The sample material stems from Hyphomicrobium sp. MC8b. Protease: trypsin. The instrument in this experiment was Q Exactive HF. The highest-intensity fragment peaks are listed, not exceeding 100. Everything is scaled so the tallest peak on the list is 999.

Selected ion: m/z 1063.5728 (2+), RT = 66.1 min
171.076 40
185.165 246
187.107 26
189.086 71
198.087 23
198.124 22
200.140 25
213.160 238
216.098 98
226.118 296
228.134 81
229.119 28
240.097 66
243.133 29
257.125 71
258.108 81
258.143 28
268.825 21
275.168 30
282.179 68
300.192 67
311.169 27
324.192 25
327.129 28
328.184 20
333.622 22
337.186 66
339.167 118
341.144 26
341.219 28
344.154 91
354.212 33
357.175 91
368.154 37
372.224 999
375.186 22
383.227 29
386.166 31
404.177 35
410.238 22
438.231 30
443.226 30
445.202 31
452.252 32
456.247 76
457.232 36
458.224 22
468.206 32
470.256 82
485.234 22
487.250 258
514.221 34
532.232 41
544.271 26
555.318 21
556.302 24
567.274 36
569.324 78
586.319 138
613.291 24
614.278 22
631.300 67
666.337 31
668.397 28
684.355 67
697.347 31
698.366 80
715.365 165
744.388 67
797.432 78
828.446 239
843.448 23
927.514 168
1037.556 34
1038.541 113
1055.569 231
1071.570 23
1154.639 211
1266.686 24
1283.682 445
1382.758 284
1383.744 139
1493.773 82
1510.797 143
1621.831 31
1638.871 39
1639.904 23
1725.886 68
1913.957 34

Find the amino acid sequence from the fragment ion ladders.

The precursor at m/z 1063.5728 with charge 2+ has a neutral mass of 2125.131 Da.

y ladder, starting at 19.018 for water plus a proton, read from the C-terminus:
y2 275.168: +256.150 = a mass that would fit K + Q
y3 372.224: +97.056 = P
y4 487.250: +115.026 = D
y5 586.319: +99.069 = V
y6 715.365: +129.046 = E
y7 828.446: +113.081 = L/I
y8 927.514: +99.068 = V
y9 1055.569: +128.055 = Q
y10 1154.639: +99.070 = V
y11 1283.682: +129.043 = E
y12 1382.758: +99.076 = V
y14 1638.871: +256.113 = perhaps Q + Q
y15 1725.886: +87.015 = S
y17 1913.957: +188.071 = a mass that would fit G + M, or S + T
Gap from the last y ion to MH+: 212.18 = an unresolved gap

The b series goes from the N-terminus, and its starting value is a proton (1.007):
b2 213.160: +212.153 = a mass that would fit L/I + V
b3 300.192: +87.032 = S
b? 744.388: +444.196 = an unresolved gap
b? 843.448: +99.060 = V
b? 1071.570: +228.122 = a mass that would fit D + L/I, or E + V
b? 1639.904: +568.334 = an unresolved gap

Across the two ladders, b 300.192 to the complement of y 1725.886: 101.07 = T

Putting the steps together: [gap 212.153]STS[gap 256.113]VEVQVLEVDP[gap 256.150]. This is not a full sequence. Any L could be I.

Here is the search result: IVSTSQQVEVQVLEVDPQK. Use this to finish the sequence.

IV accounts for the 212.153 gap (calc. 212.152).
QQ accounts for the 256.113 gap (calc. 256.117).
QK accounts for the 256.150 gap (calc. 256.154).
The whole peptide comes to 2125.127 Da, against 2125.131 measured.

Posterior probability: 99%
Assignments:
275.168 y2 +QK
372.224 y3 +P
487.250 y4 +D
586.319 y5 +V
715.365 y6 +E
828.446 y7 +L
927.514 y8 +V
1055.569 y9 +Q
1154.639 y10 +V
1283.682 y11 +E
1382.758 y12 +V
1510.797 y13 +Q
1638.871 y14 +Q
1725.886 y15 +S
1913.957 y17 +ST
213.160 b2 +IV
300.192 b3 +S
744.388 b7
843.448 b8 +V
1071.570 b10 +EV
1639.904 b15
258.143 y2-17
354.212 y3-18
697.347 y6-18
1037.556 y9-18
1038.541 y9-17
1493.773 y13-17
1621.831 y14-17
282.179 b3-18
383.227 b4-18
470.256 b5-18
185.165 a2
171.076 internal ST-18
187.107 internal VS
189.086 internal ST
198.087 internal SQ-18
198.124 internal PQ-28
200.140 internal QV-28
216.098 internal SQ
226.118 internal PQ
228.134 internal QV
229.119 internal VE
243.133 internal LE
257.125 internal QQ
328.184 internal VEV
339.167 internal QVE-18
341.144 internal DPQ
341.219 internal QVL
344.154 internal SQQ
357.175 internal QVE
375.186 internal VSTS
404.177 internal STSQ
443.226 internal SQQV
445.202 internal TSQQ
456.247 internal QVEV
457.232 internal LEVD
485.234 internal QQVE